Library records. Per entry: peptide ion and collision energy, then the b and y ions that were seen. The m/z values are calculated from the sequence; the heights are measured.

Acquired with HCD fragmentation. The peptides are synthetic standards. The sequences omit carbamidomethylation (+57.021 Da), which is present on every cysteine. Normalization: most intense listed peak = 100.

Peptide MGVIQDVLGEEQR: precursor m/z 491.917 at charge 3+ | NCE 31
175.119 100 y1
281.135 9 y4++
288.138 17 b3
303.178 16 y2
401.222 6 b4
432.220 13 y3
473.235 35 y8++
561.263 6 y4
618.284 44 y5
643.341 1 y11++
644.307 24 b6
731.368 26 y6
743.376 4 b7
830.437 3 y7
856.460 1 b8
913.481 1 b9
945.464 2 y8
1073.522 1 y9
1171.566 1 b11

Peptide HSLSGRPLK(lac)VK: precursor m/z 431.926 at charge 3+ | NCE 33
147.113 89 y1
225.098 100 b2
246.181 40 y2
319.672 19 b6++
328.721 10 y5++
338.182 9 b3
368.198 2 b7++
424.741 24 b8++
425.214 3 b4
435.282 3 y7++
446.297 25 y3
478.798 31 y8++
482.236 3 b5
524.799 45 b9++
535.340 51 y9++
559.381 9 y4
574.333 10 b10++
578.856 98 y10++
656.434 42 y5
848.474 5 b8
869.557 12 y7
956.589 71 y8
1048.590 10 b9

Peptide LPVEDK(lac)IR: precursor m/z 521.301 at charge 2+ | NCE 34
175.119 41 y1
211.144 28 b2
288.203 7 y2
464.759 86 y7++
488.319 18 y3
603.346 27 y4
732.389 100 y5
831.457 84 y6
928.510 36 y7

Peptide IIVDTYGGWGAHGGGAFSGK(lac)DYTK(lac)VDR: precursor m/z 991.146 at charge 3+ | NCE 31
175.119 28 y1
227.175 100 b2
290.146 9 y2
326.244 5 b3
389.214 8 y3
427.224 1 y6++
441.271 3 b4
542.318 4 b5
584.796 3 y8++
589.330 8 y4
613.307 2 y9++
656.823 1 y10++
690.378 7 y5
705.382 1 b6
756.865 1 b16++
762.403 1 b7
819.425 1 b8
830.399 1 b17++
851.408 1 y15++
853.441 17 y6
919.937 15 y16++
955.456 4 y17++
968.468 20 y7
983.966 12 y18++
1062.526 1 b10
1077.006 2 y19++
1105.517 7 y20++
1134.027 17 y21++
1168.584 2 y8
1192.053 1 b23++
1215.559 13 y22++
1225.606 8 y9
1266.083 11 y23++
1270.621 1 b12
1312.638 10 y10
1323.596 19 y24++
1373.131 15 y25++
1429.673 3 y26++
1441.686 1 b15
1459.706 6 y11
1512.723 1 b16
1530.743 3 y12
1587.765 2 y13
1644.786 1 y14
1701.808 10 y15
1838.867 3 y16
1966.925 1 y18

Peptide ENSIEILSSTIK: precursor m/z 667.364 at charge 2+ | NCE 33
147.113 17 y1
244.093 18 b2
260.197 12 y2
331.125 18 b3
361.245 9 y3
444.209 3 b4
448.277 15 y4
535.309 42 y5
573.251 2 b5
648.393 50 y6
686.336 1 b6
761.477 51 y7
890.519 100 y8
1003.603 20 y9
1090.635 30 y10
1204.678 1 y11

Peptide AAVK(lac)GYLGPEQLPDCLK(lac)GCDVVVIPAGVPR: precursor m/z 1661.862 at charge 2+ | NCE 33
175.119 6 y1
242.150 4 b3
272.172 13 y2
428.262 5 y4
442.266 4 b4
499.287 4 b5
596.352 100 y6
662.351 6 b6
709.436 26 y7
775.435 4 b7
808.504 16 y8
832.456 4 b8
907.572 9 y9
1006.641 8 y10
1121.668 3 y11
1338.720 2 y13

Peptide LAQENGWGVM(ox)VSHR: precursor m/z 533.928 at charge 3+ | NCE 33
156.593 2 y2++
175.119 40 y1
185.128 51 b2
312.178 24 y2
313.187 12 b3
323.160 17 y5++
372.695 9 y6++
399.210 75 y3
401.205 31 y7++
442.230 3 b4
494.245 16 y8++
498.278 67 y4
522.756 20 y9++
579.777 25 y10++
613.294 3 b6
644.299 16 y11++
645.314 88 y5
708.328 14 y12++
743.846 18 y13++
744.382 15 y6
801.404 100 y7
856.395 7 b8
955.463 3 b9
987.483 13 y8
1044.504 19 y9
1158.547 18 y10
1287.590 11 y11
1288.599 5 b12

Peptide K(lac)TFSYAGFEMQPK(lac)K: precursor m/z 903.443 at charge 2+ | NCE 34
147.113 8 y1
302.171 26 b2
347.229 14 y2
444.282 100 y3
449.239 12 b3
536.271 4 b4
572.340 2 y4
703.381 6 y5
832.423 6 y6
979.492 4 y7
1036.513 18 y8
1107.550 19 y9
1270.614 8 y10
1357.646 10 y11
1504.714 8 y12
1605.762 4 y13